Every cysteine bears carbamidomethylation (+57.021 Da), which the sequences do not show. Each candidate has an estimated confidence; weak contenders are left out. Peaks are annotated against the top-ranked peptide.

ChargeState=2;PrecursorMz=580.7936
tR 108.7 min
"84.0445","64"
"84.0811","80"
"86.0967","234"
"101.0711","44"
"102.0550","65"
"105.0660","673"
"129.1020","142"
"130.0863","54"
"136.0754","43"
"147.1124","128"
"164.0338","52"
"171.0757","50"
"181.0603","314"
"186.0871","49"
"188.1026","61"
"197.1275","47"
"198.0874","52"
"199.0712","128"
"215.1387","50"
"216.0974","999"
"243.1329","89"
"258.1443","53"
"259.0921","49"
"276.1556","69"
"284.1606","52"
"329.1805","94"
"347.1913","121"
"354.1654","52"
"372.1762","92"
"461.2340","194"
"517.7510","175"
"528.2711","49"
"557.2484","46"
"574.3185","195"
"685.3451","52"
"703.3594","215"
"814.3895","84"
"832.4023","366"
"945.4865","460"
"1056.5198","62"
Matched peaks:
- imm. E-H2O, 84.0445
- imm. K-NH3, 84.0811
- imm. L/I, 86.0967
- imm. Q, 101.0711
- imm. E, 102.0550
- y1-H2O, 129.1020
- y1-NH3, 130.0863
- y1, 147.1124
- int NA, 186.0871
- a2, 188.1026
- b2-H2O, 198.0874
- b2-NH3, 199.0712
- int LE-CO, 215.1387
- b2, 216.0974
- int LE, 243.1329
- y2-H2O, 258.1443
- int EE, 259.0921
- y2, 276.1556
- b3, 329.1805
- y3, 347.1913
- int LEE-H2O, 354.1654
- int LEE, 372.1762
- y4, 461.2340
- y9-H2O^2, 528.2711
- y5, 574.3185
- y6-H2O, 685.3451
- y6, 703.3594
- b7, 814.3895
- y7, 832.4023
- y8, 945.4865
- y9-NH3, 1056.5198
Ranked matches:
- SQLEELNAEK, almost certain
Theoretical neutral mass: 1159.5721 Da | Error: +0.5 ppm | Share of listed intensity explained: 75% | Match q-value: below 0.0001 | Observed mass: 1159.573 Da

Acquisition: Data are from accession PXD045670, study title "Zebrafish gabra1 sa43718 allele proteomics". Sample species: Danio rerio. Recorded for this sample: material: whole brain homogenate. Digestion protease: trypsin. Recorded on Q Exactive.